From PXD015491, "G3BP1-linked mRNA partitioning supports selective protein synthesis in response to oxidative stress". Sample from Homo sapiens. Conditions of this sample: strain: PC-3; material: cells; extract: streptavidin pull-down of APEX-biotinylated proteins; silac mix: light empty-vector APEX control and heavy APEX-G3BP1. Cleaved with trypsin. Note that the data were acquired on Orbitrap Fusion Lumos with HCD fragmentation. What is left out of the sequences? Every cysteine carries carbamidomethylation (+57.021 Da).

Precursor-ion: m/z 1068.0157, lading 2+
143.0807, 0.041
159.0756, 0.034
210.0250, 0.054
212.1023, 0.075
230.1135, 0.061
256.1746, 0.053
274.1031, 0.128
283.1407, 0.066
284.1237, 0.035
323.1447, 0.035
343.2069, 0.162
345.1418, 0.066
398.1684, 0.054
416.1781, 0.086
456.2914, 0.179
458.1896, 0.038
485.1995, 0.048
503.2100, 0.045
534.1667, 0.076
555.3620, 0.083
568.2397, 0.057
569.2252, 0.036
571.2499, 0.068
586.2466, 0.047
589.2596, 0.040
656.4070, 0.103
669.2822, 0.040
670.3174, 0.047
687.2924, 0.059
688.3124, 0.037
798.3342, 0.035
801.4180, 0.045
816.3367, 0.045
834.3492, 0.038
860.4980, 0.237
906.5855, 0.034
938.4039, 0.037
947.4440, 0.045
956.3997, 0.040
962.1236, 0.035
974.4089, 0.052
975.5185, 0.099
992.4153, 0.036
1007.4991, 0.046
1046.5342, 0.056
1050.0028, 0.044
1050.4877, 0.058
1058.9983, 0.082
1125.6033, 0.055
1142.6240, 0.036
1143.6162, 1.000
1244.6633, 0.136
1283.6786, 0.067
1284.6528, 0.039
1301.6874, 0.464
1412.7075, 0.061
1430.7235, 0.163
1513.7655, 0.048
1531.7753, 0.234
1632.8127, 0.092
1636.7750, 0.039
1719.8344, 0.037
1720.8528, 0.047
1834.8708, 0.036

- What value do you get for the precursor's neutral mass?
  It comes to 2134.017 Da, via (m/z − 1.00728) × 2.

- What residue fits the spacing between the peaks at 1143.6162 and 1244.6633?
  The gap comes to 101.0471. The residue that fits is threonine (T), residue mass 101.0477.

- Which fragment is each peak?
  - 143.0807: b2+
- 159.0756: int AS
- 212.1023: b3-H2O+
- 230.1135: b3+
- 256.1746: y2+
- 274.1031: int SAD
- 283.1407: b4-H2O+
- 284.1237: int PAD
- 343.2069: y3+
- 345.1418: int ASAD
- 398.1684: b5-H2O+
- 416.1781: b5+
- 456.2914: y4+
- 485.1995: b6-H2O+
- 503.2100: b6+
- 555.3620: y5+
- 586.2466: b7-H2O+
- 589.2596: int PADGFT
- 656.4070: y6+
- 687.2924: b8-H2O+
- 816.3367: b9-H2O+
- 834.3492: b9+
- 860.4980: y8+
- 974.4089: b11-H2O+
- 975.5185: y9+
- 992.4153: b11+
- 1125.6033: y11-H2O+
- 1143.6162: y11+
- 1244.6633: y12+
- 1283.6786: y13-H2O+
- 1284.6528: y13-NH3+
- 1301.6874: y13+
- 1412.7075: y14-H2O+
- 1430.7235: y14+
- 1513.7655: y15-H2O+
- 1531.7753: y15+
- 1632.8127: y16+
- 1834.8708: y18+

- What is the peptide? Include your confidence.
  - AASADSTTEGTPADGFTVLSTK[Label:13C(6)15N(2)]: 0.99

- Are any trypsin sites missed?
  Zero.